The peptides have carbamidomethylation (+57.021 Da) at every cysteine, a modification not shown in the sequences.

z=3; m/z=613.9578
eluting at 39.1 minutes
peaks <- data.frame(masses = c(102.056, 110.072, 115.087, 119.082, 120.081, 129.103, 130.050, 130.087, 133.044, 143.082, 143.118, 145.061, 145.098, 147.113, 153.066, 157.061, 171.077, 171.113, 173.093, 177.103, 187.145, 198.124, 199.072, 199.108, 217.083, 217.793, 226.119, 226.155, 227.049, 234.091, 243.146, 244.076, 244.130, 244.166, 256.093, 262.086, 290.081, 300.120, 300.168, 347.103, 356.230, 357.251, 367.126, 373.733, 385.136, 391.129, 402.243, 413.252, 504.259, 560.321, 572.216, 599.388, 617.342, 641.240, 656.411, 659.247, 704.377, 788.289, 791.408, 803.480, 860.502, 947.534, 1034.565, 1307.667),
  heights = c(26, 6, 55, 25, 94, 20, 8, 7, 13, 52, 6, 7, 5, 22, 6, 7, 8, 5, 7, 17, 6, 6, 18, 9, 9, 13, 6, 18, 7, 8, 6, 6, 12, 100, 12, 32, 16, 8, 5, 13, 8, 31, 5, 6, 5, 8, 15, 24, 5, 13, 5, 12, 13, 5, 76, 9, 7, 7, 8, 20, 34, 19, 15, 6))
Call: AATCEGSESSGFGK[GG]LPK
Confidence: near certain
Modified residues: a diglycine remnant of ubiquitin on K14
Precursor error: +2.5 ppm
Explained intensity: 81%
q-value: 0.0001
From protein: Centrosomal protein of 131 kDa (CEP131, Q9UPN4)
Location: 215-231
Protein's organism: Homo sapiens
Observed mass: 1838.852 Da
Fragment ions: {"147.113": "y1", "244.166": "y2", "357.251": "y3", "599.388": "y4", "656.411": "y5", "803.480": "y6", "402.243": "y6^2", "860.502": "y7", "947.534": "y8", "1034.565": "y9", "1307.667": "y12", "143.082": "b2", "244.130": "b3", "129.103": "y1-18", "130.087": "y1-17", "226.155": "y2-18", "226.119": "b3-18", "572.216": "b6-18", "659.247": "b7-18", "788.289": "b8-18", "115.087": "a2", "145.061": "GS internal", "145.098": "AT-28 internal", "173.093": "AT internal", "199.072": "SE-18 internal", "217.083": "SE internal", "234.091": "TC-28 internal", "244.076": "TC-18 internal", "262.086": "TC internal", "290.081": "CE internal", "300.168": "GK[GG] internal", "347.103": "CEG internal", "356.230": "K[GG]L internal", "391.129": "TCE internal", "413.252": "GK[GG]L internal", "504.259": "GFGK[GG] internal", "560.321": "FGK[GG]L internal", "102.056": "imm(E)", "120.081": "imm(F)", "133.044": "imm(C(cam))"}

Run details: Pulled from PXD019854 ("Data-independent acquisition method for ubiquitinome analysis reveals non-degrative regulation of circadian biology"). Organism: Homo sapiens. The sample: strain: U2OS; material: cells; treatment: MG132 (proteasome inhibitor); dose: 10 µM; time: 4 h; medium: DMEM with 10% fetal bovine serum; extract: diGly (K-ε-GG) antibody enrichment; fraction: pool P2. Digestion of the proteins employed trypsin. For these measurements the instrument was Q Exactive and fragmentation was done by HCD.